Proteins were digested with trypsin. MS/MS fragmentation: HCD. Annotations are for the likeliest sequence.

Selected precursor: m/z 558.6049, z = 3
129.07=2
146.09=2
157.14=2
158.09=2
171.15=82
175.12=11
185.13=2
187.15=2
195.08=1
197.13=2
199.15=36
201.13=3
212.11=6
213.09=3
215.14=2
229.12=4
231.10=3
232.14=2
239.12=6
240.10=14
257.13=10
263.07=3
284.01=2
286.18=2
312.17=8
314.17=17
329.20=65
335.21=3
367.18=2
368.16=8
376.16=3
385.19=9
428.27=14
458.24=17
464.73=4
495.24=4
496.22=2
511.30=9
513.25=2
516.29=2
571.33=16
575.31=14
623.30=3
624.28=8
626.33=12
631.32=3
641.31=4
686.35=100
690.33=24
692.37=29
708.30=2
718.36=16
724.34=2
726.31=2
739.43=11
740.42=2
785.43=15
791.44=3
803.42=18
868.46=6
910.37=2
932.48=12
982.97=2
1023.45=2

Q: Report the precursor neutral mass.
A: 1672.793 Da, calculated as (m/z − 1.00728) × 3.

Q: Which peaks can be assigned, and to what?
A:
y1 +R: 175.12
y2 +G: 232.14
y3 +P: 329.20
y4 +V: 428.27
y5 +M[Oxidation]: 575.31
y6 +D: 690.33
y7 +L: 803.42
b2 +QQ: 257.13
b3 +Q: 385.19
b4 +Q: 513.25
b5 +Q: 641.31
y1-NH3: 158.09
y3-NH3: 312.17
y5-CH4SO: 511.30
y6-CH4SO: 626.33
y8-CH4SO: 868.46
b2-H2O: 239.12
b2-NH3: 240.10
b3-H2O: 367.18
b3-NH3: 368.16
b4-H2O: 495.24
b4-NH3: 496.22
b5-H2O: 623.30
b5-NH3: 624.28
b6-H2O: 724.34
int(LDM[Oxidation]): 376.16

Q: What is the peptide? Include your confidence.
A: QQQQQTELDM[Oxidation]VPGR
Estimated probability: 0.99

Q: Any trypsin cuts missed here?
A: None.

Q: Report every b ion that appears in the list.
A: b2, b3, b4 and b5.